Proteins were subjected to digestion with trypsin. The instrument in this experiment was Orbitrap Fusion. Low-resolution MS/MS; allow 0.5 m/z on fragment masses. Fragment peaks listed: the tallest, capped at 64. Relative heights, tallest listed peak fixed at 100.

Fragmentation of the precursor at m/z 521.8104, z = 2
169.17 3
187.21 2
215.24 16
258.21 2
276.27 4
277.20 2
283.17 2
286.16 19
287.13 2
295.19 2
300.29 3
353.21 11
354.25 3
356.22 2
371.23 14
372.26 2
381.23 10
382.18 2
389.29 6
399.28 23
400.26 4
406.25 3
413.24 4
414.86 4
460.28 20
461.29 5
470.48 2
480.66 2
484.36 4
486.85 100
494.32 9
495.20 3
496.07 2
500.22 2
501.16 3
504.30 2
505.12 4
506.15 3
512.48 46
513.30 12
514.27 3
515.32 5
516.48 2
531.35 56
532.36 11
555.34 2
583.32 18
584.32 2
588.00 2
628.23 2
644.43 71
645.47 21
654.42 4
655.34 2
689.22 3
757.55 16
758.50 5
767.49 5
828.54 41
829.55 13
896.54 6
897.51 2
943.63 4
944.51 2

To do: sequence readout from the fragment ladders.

Precursor (2+) at m/z 521.8104: neutral mass 1041.606 Da.

y-ion series, C-terminus onward, starting at 19.018 (water plus a proton):
y2 276.27: +257.25 = perhaps A + W, or C(+57.02) + P, or E + K/Q, or R + T (order unknown)
y3 389.29: +113.02 = L/I
y4 460.28: +70.99 = A
y5 531.35: +71.07 = A
y6 644.43: +113.08 = L/I
y7 757.55: +113.12 = L/I
y8 828.54: +70.99 = A
y9 943.63: +115.09 = D
What remains between the final y ion and the whole peptide (MH+)? 98.98 = V

b series, read from the N-terminus, beginning at a proton (1.007):
b2 215.24: +214.23 = perhaps D + V, or L/I + T (order unknown)
b3 286.16: +70.92 = A
b4 399.28: +113.12 = L/I
b6 583.32: +184.04 = perhaps A + L/I, or P + S (order unknown)
b7 654.42: +71.10 = A
b8 767.49: +113.07 = L/I
b9 896.54: +129.05 = E
The last b ion falls 128.06 short of MH+ minus water, which corresponds to K/Q

The peptide VDALIAALEK is the match, with a theoretical mass of 1041.607 Da. The ladders do not distinguish L from I or K from Q.

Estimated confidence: almost certain, 99%
Peak annotations: [(215.24, "b2"), (276.27, "y2"), (286.16, "b3"), (371.23, "a4 or y3-H2O"), (381.23, "b4-H2O"), (382.18, "b4-H2O isotope"), (389.29, "y3"), (399.28, "b4"), (400.26, "b4 isotope"), (414.86, "y8^2+"), (460.28, "y4"), (461.29, "y4 isotope"), (484.36, "a5"), (494.32, "b5-H2O"), (495.20, "b5-H2O isotope"), (531.35, "y5"), (532.36, "y5 isotope"), (583.32, "b6"), (584.32, "b6 isotope"), (644.43, "y6"), (645.47, "y6 isotope"), (654.42, "b7"), (655.34, "b7 isotope"), (757.55, "y7"), (758.50, "y7 isotope"), (767.49, "b8"), (828.54, "y8"), (829.55, "y8 isotope"), (896.54, "b9"), (897.51, "b9 isotope"), (943.63, "y9"), (944.51, "y9 isotope")]